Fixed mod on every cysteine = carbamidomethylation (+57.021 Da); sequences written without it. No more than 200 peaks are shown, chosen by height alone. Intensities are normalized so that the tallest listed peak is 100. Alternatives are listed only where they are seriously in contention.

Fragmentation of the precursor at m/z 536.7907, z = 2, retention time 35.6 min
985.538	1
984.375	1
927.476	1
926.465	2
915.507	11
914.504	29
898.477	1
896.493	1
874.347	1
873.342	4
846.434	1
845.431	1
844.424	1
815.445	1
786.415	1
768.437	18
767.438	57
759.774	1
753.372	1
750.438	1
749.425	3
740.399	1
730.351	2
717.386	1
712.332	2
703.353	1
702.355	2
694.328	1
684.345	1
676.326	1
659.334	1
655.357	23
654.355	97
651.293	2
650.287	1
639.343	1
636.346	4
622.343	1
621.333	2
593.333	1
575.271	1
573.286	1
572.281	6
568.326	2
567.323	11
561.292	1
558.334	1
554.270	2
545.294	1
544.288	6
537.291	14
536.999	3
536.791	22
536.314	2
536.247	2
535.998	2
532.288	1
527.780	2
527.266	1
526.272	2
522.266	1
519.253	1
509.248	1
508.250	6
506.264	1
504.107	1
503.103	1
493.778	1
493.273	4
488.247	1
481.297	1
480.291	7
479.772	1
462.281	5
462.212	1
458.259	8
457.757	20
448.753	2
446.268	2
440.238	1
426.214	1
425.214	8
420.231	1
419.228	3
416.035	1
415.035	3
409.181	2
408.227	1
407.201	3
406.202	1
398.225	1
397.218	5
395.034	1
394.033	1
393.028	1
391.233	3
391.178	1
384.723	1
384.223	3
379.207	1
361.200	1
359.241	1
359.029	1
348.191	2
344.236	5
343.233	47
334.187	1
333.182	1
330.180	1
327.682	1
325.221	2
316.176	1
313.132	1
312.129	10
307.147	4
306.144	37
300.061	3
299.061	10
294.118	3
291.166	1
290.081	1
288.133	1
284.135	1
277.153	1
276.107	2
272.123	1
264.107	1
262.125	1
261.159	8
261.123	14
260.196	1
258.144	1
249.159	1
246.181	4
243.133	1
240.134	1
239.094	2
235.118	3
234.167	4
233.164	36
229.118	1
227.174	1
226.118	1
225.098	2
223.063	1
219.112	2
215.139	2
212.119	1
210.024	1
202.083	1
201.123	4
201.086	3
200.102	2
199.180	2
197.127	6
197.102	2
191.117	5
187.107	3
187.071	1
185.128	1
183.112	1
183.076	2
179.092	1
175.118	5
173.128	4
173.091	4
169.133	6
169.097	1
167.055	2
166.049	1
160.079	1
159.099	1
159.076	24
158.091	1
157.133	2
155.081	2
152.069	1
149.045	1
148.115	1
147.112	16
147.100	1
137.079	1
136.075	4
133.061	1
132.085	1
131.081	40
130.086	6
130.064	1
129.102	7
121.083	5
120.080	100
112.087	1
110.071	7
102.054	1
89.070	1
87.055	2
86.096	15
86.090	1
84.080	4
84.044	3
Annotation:
imm F 120.080
y6 654.355
y7 767.438
y3 343.233
a2 131.081
b3 306.144
internal FI-CO 233.164
y8 914.504
b2 159.076
y6 M+1 655.357
p++ 536.791
y8++ 457.757
y7 M+1 768.437
y1 147.112
imm L/I 86.096
p++ M+1 537.291
y5 567.323
y8 M+1 915.507
internal SSH 312.129
internal FI 261.159
y8++ M+1 458.259
internal ISSH 425.214
y4 480.291
y1-H2O 129.102
imm H 110.071
y1-NH3 130.086
internal PV-CO 169.133
internal PV 197.127
y3 M+1 344.236
internal AF-CO 191.117
y4-H2O 462.281
imm F M+1 121.083
y6-H2O 636.346
internal IS-CO 173.128
b3 M+1 307.147
internal IS 201.123
imm K-NH3 84.080
internal FI-CO M+1 234.167
y9++ 493.273
y2 246.181
internal SSH-H2O 294.118
internal HP 235.118
b4 419.228
y7++ 384.223
a4 391.233
y7-H2O 749.425
internal AF 219.112
a7 702.355
b9 926.465
y8-H2O++ 448.753
y3-H2O 325.221
b7-H2O 712.332
y5 M+1 568.326
p-H2O++ 527.780
internal SH 225.098
internal FIS 348.191
internal SSHP 409.181
b7 730.351
internal SH-CO 197.102
y9 985.538
y9++ M+1 493.778
internal HPV 334.187
internal ISSH M+1 426.214
y6++ 327.682
y8-H2O 896.493
y1 M+1 148.115
b9 M+1 927.476
internal IS-H2O 183.112
b2 M+1 160.079
a7 M+1 703.353
b3-H2O 288.133
b4 M+1 420.231
b5 506.264
y7++ M+1 384.723
y4 M+1 481.297
internal FIS-H2O 330.180
internal SSH M+1 313.132
a2 M+1 132.085
a9 898.477
b5-H2O 488.247
Candidate: SAFISSHPVK
Confidence in the match: very strong, 99%
Close rivals: none
Elemental formula: C49H77N13O14
Calculated mass: 1071.5713 Da
Mass error: -4.1 ppm
Cleavages seen: 9 of 9
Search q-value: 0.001
Precursor neutral mass: 1071.567 Da

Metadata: The biological material was derived from Methanococcus maripaludis. Conditions of this sample: material: Strep-Tactin affinity-purified protein complexes. Digestion enzyme: trypsin. The experiment used Orbitrap Fusion Lumos as its mass spectrometer.